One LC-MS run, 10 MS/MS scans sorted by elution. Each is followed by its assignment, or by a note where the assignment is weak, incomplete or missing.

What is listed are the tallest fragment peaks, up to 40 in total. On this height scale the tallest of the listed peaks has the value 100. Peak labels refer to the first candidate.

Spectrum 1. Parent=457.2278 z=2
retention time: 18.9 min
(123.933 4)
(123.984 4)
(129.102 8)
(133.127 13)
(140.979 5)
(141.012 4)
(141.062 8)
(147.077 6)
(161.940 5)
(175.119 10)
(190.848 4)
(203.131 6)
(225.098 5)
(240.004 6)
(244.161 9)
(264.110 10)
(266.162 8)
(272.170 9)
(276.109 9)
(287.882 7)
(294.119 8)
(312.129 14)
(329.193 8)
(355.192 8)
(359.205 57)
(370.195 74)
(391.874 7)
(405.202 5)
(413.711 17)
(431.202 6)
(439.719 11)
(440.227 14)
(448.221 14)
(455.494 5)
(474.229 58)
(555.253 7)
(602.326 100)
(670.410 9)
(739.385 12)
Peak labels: a2 (147.08); y1 (175.12); SH internal (225.10); HK internal (266.16); y2 (272.17); b3-H2O (294.12); b3 (312.13); y3 (359.21); y6(2+) (370.20); y7-NH3(2+) (405.20); y7(2+) (413.71); b4 (440.23); prec-H2O(2+) (448.22); y4 (474.23); b5 (555.25); y5 (602.33); y6 (739.39)
Peptide call: SSHKDSPR [0.99]
Calculated monoisotopic mass: 912.4413 Da
Precursor error: -0.3 ppm
Matched intensity: 73%
Protein: U2 snRNP-associated SURP motif-containing protein (U2SURP, O15042)
Location: 969-976
Taxon: Homo sapiens
Neutral mass: 912.441 Da
Order taken from the database: none

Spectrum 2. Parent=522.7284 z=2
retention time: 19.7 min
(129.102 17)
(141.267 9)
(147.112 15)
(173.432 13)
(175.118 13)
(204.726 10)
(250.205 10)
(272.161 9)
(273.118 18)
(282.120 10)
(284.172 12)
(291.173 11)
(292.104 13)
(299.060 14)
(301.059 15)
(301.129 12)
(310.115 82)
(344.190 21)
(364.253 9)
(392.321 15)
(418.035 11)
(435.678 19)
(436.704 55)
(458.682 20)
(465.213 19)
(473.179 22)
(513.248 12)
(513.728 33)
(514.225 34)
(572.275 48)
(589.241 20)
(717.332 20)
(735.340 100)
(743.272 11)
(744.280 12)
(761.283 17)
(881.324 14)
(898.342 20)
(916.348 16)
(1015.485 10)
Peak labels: y1-H2O (129.10); y1 (147.11); a3 (282.12); y2 (284.17); b3-H2O (292.10); HY internal (301.13); b3 (310.12); y7(2+) (436.70); y8(2+) (465.21); b4 (473.18); prec-H2O(2+) (513.73); y5 (572.28); y6-H2O (717.33); y6 (735.34); b7-H2O (743.27); b7 (761.28); b8-NH3 (881.32); b8 (898.34)
Peptide call: DGHYSNSHK [0.99]
Calculated monoisotopic mass: 1043.4421 Da
Precursor error: +0.2 ppm
Matched intensity: 62%
Protein: Peptidyl-prolyl cis-trans isomerase-like 4 (PPIL4, Q8WUA2)
Location: 450-458
Taxon: Homo sapiens
Neutral mass: 1043.442 Da
Order taken from the database: S5-S7

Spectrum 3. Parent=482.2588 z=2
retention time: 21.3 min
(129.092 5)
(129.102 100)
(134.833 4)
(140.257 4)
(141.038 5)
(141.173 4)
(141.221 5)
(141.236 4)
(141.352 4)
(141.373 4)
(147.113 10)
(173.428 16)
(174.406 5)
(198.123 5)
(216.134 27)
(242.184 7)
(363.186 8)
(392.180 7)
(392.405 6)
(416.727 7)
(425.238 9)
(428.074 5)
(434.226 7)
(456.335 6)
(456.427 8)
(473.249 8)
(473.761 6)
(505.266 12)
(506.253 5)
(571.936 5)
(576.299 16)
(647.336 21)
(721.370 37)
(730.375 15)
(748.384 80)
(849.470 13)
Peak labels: y1-H2O (129.10); y1 (147.11); b2-H2O (198.12); b2 (216.13); y3 (363.19); y4 (434.23); prec-H2O(2+) (473.25); y5 (505.27); y6 (576.30); y7 (647.34); y8-H2O (730.38); y8 (748.38)
Peptide call: SKTAAAASEK [0.99]
Calculated monoisotopic mass: 962.5033 Da
Precursor error: -0.2 ppm
Matched intensity: 63%
Protein: Leydig cell tumor 10 kDa protein homolog (C19orf53, Q9UNZ5)
Location: 16-25
Taxon: Homo sapiens
Neutral mass: 962.503 Da
Order taken from the database: S1-K2, S8-E9

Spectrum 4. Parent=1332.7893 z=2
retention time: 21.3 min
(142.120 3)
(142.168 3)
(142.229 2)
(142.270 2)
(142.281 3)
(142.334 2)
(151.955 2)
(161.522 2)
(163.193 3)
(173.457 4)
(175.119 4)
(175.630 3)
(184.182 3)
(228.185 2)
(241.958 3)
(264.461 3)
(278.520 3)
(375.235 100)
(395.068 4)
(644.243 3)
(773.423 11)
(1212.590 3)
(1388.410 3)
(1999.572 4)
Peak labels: none
Peptide call: no peptide assigned
Neutral mass: 2663.564 Da

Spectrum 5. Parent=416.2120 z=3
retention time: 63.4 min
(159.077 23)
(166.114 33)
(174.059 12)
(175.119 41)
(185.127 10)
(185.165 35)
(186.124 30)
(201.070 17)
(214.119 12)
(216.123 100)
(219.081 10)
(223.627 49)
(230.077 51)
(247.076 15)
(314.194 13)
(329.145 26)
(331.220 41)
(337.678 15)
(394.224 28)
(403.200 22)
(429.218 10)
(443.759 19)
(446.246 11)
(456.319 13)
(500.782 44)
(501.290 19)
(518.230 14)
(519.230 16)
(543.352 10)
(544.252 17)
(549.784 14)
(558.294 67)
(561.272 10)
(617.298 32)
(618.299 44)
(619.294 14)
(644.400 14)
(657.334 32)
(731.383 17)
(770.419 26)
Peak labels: y2(2+) (166.11); y1 (175.12); NV-CO internal (186.12); NV internal (214.12); a2 (219.08); y3(2+) (223.63); DN internal (230.08); b2 (247.08); y2-NH3 (314.19); DNV internal (329.15); y2 (331.22); y6(2+) (394.22); y3-NH3 (429.22); y7(2+) (443.76); y3 (446.25); y8(2+) (500.78); y4-NH3 (544.25); y9-NH3(2+) (549.78); y9(2+) (558.29); y4 (561.27); y5-NH3 (657.33); y6-NH3 (770.42)
Peptide call: MDNVLIDDRR [0.99]
Calculated monoisotopic mass: 1245.6136 Da
Precursor error: +0.5 ppm
Matched intensity: 58%
Protein: Peptidyl-prolyl cis-trans isomerase-like 4 (PPIL4, Q8WUA2)
Location: 301-310
Taxon: Homo sapiens
Neutral mass: 1245.614 Da
Order taken from the database: none

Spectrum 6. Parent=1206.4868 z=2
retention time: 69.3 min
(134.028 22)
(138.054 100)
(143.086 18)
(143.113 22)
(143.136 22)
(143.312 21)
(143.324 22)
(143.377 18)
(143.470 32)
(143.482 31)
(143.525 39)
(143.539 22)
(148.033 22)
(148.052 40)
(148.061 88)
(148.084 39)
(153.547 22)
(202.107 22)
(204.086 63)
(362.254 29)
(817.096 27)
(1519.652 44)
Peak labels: none
Peptide call: not identified
Neutral mass: 2410.959 Da

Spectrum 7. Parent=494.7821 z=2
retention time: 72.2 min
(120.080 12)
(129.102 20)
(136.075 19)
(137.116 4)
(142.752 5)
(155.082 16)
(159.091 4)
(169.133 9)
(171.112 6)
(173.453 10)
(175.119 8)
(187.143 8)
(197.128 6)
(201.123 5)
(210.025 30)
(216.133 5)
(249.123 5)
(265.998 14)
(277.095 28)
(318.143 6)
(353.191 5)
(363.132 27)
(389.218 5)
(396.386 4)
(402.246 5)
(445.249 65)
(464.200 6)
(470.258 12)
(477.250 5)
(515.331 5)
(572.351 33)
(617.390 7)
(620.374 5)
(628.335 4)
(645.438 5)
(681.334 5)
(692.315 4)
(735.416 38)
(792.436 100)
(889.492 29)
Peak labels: Imm-Y (136.08); PG internal (155.08); a2 (169.13); GL internal (171.11); y1 (175.12); b2 (197.13); PGY internal (318.14); y3 (402.25); y8(2+) (445.25); y4 (515.33); y5 (572.35); y6 (735.42); y7 (792.44); y8 (889.49)
Peptide call: VPGYGLQVR [0.99]
Calculated monoisotopic mass: 987.5502 Da
Precursor error: -0.5 ppm
Matched intensity: 59%
Protein: Pre-mRNA-splicing factor CWC25 homolog (CWC25, Q9NXE8)
Location: 224-232
Taxon: Homo sapiens
Neutral mass: 987.550 Da
Order taken from the database: Q7-V8

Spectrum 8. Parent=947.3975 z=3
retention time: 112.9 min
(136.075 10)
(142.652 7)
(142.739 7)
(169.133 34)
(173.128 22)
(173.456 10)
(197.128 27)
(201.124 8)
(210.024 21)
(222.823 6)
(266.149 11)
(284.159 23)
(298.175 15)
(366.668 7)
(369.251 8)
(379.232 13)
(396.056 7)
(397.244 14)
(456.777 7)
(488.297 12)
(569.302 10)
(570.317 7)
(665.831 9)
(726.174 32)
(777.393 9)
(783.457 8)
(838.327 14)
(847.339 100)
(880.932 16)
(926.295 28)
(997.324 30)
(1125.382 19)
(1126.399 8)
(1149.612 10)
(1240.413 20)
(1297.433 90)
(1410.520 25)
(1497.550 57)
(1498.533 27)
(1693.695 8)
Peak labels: none
Peptide call: no reliable match
Neutral mass: 2839.171 Da

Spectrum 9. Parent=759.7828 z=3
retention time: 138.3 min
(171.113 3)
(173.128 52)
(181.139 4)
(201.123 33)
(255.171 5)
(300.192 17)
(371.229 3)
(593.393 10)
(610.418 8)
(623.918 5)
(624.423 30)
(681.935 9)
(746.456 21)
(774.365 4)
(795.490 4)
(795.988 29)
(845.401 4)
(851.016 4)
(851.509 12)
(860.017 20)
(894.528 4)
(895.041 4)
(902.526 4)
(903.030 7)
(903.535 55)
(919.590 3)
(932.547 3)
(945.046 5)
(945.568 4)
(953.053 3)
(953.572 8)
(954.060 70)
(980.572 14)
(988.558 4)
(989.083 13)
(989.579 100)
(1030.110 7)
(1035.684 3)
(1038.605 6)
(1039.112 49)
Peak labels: none
Peptide call: unidentified
Neutral mass: 2276.327 Da

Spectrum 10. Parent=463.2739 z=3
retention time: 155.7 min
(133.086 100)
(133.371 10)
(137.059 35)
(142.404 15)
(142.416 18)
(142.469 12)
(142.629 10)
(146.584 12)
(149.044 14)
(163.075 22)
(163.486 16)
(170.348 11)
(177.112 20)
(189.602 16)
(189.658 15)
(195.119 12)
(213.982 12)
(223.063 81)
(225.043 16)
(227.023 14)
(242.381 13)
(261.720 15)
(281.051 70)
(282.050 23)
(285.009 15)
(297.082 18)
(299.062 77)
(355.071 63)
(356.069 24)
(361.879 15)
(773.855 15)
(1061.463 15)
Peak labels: none
Peptide call: none found
Neutral mass: 1386.800 Da

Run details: The specimen is from Homo sapiens. The study captures proteins bound to CGG repeat RNA inside cells to find regulators of repeat-associated non-AUG (RAN) translation in FXTAS. HEK293T cells were SILAC-labelled, with light cells expressing a PP7-tagged AUG-nLuc control RNA, medium cells a CGG100 repeat RNA and heavy cells a GGGGCC70 repeat RNA. Tagged RNAs were pulled down via FLAG-tagged PP7 coat protein under basal conditions or after thapsigargin-induced stress, in two independent experiments. Experimental condition: strain: HEK293T; material: cells; extract: FLAG pull-down of PP7-tagged RNA. Digestion enzyme: trypsin. Acquisition: HCD on Orbitrap Fusion.